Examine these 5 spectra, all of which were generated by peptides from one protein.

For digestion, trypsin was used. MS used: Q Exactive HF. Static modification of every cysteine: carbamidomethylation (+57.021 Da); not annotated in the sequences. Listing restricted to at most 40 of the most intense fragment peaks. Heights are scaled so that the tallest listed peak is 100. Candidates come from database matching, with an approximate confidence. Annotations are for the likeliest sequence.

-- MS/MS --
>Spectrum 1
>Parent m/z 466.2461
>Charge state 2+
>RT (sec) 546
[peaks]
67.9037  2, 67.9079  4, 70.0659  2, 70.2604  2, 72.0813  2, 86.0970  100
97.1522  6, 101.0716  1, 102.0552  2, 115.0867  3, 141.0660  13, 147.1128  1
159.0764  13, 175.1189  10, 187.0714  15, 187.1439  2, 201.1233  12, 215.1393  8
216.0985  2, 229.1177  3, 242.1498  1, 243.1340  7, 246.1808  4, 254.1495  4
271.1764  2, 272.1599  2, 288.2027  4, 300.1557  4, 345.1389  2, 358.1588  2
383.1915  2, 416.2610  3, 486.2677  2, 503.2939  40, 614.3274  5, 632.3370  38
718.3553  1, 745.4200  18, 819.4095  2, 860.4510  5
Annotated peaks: y_1+ = 175.12; y_2+ = 288.20; y_3+ = 416.26; y_4+ = 503.29; y_5+ = 632.34; y_6+ = 745.42; y_7+ = 860.45; b_2+ = 187.07; b_3+ = 300.16; y_2-NH3+ = 271.18; y_4-NH3+ = 486.27; y_5-H2O+ = 614.33; a_2+ = 159.08; a_3+ = 272.16; int DL-CO = 201.12; int LE-CO = 215.14; int SQ = 216.10; int DL = 229.12; int QL = 242.15; int LE = 243.13; int ESQ = 345.14; int DLE = 358.16; imm L/I = 86.10; imm Q = 101.07; imm E = 102.06
Top hit: ADLESQLR
Confidence in the match: 99%

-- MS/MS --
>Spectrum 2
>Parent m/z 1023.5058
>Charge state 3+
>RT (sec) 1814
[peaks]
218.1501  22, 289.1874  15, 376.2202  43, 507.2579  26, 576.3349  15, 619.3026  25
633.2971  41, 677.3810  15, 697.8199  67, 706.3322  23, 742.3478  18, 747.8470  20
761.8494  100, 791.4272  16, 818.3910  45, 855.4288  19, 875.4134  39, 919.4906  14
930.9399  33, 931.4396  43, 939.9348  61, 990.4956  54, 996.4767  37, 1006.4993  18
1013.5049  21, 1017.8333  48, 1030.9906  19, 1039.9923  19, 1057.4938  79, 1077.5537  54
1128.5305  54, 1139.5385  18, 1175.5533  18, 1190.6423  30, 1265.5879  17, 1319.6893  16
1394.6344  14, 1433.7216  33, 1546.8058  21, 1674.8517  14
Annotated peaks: y_2+ = 218.15; y_3+ = 289.19; y_4+ = 376.22; y_6+ = 576.33; y_7+ = 677.38; y_8+ = 791.43; y_9+ = 919.49; y_11+ = 1077.55; y_12+ = 1190.64; y_13+ = 1319.69; y_14+ = 1433.72; y_15+ = 1546.81; y_19++ = 1006.50; b_6+ = 742.35; b_7+ = 855.43; b_9+ = 1057.49; b_10+ = 1128.53; b_11+ = 1265.59; b_11++ = 633.30; b_12+ = 1394.63; b_12++ = 697.82; b_13++ = 761.85; b_14++ = 818.39; b_15++ = 875.41; b_16++ = 939.93; b_17++ = 996.48; b_18++ = 1039.99; b_20++ = 1139.54; b_18-H2O++ = 1030.99; parent-NH3+++ = 1017.83
Top hit: RQAEQELSDAHEQLNELSAQNTSISAAK
Confidence in the match: 99%

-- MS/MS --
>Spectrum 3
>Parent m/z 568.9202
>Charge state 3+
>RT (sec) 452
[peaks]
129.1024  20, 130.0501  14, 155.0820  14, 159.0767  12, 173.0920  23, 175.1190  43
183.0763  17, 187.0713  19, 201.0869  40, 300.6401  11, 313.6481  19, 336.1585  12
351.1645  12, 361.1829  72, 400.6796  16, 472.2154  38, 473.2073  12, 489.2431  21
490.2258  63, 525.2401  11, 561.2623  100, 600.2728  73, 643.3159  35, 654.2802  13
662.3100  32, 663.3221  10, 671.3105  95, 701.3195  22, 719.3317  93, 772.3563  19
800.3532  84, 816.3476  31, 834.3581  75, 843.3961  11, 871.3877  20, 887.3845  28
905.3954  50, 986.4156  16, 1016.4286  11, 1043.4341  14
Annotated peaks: y_1+ = 175.12; y_3+ = 361.18; y_4+ = 490.23; y_5+ = 561.26; y_6+ = 662.31; y_7+ = 719.33; y_8+ = 834.36; y_9+ = 905.40; b_4+ = 472.22; b_5+ = 600.27; b_5++ = 300.64; b_6+ = 671.31; b_6++ = 336.16; b_7+ = 800.35; b_7++ = 400.68; b_8+ = 871.39; b_9+ = 986.42; b_10+ = 1043.43; y_7-H2O+ = 701.32; y_7-H2O++ = 351.16; y_8-H2O+ = 816.35; y_9-H2O+ = 887.38; y_10-H2O+ = 1016.43; b_6-NH3+ = 654.28; a_6+ = 643.32; a_7+ = 772.36; a_8+ = 843.40; int TA-H2O = 155.08; int GT = 159.08; int TA = 173.09; int AE-H2O = 183.08; int AD = 187.07; int AE = 201.09
Top hit: GREEQAEADGTAEGER
Confidence in the match: 99%

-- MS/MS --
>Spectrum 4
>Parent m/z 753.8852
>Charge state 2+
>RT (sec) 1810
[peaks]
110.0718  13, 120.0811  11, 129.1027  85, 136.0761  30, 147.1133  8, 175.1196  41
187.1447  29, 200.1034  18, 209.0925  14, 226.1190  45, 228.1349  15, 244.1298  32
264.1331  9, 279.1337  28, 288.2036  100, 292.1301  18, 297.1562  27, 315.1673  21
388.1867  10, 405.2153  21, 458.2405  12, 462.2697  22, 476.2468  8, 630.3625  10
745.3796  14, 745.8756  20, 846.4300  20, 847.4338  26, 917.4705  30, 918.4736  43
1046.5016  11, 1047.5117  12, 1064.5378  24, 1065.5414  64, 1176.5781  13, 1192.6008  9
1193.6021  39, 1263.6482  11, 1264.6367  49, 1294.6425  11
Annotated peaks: y_1+ = 175.12; y_2+ = 288.20; y_5+ = 630.36; y_7+ = 846.43; y_8+ = 917.47; y_9+ = 1064.54; y_10+ = 1192.60; b_2+ = 244.13; b_3+ = 315.17; y_9-NH3+ = 1047.51; b_2-H2O+ = 226.12; b_3-H2O+ = 297.16; imm F = 120.08
Top hit: DKAQFASELNDLR
Confidence in the match: 99%

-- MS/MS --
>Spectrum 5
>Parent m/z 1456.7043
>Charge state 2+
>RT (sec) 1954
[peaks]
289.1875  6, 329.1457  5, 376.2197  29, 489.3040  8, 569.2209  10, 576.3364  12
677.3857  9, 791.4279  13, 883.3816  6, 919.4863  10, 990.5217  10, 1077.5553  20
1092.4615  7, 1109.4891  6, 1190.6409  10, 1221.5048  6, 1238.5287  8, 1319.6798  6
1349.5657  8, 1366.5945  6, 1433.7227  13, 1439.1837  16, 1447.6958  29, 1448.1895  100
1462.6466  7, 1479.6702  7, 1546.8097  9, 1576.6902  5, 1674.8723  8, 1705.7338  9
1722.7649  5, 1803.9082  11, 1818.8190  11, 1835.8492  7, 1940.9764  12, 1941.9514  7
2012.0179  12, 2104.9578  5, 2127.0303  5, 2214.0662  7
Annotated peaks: y_3+ = 289.19; y_4+ = 376.22; y_5+ = 489.30; y_6+ = 576.34; y_7+ = 677.39; y_8+ = 791.43; y_9+ = 919.49; y_10+ = 990.52; y_11+ = 1077.56; y_12+ = 1190.64; y_13+ = 1319.68; y_14+ = 1433.72; y_15+ = 1546.81; y_16+ = 1674.87; y_17+ = 1803.91; y_18+ = 1940.98; y_19+ = 2012.02; y_20+ = 2127.03; y_21+ = 2214.07; b_3+ = 329.15; b_10+ = 1109.49; b_11+ = 1238.53; b_12+ = 1366.59; b_13+ = 1479.67; b_15+ = 1722.76; b_16+ = 1835.85; b_5-NH3+ = 569.22; b_8-H2O+ = 883.38; b_10-NH3+ = 1092.46; b_11-NH3+ = 1221.50; b_12-NH3+ = 1349.57; b_13-NH3+ = 1462.65; b_14-NH3+ = 1576.69; b_15-NH3+ = 1705.73; b_16-NH3+ = 1818.82; b_19-NH3+ = 2104.96; parent-H2O++ = 1447.70; parent-NH3++ = 1448.19
Top hit: QAEQELSDAHEQLNELSAQNTSISAAK
Confidence in the match: 99%

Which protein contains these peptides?
Myosin heavy chain isoform L (Mhc, A0A1B1NJ80, Locusta migratoria).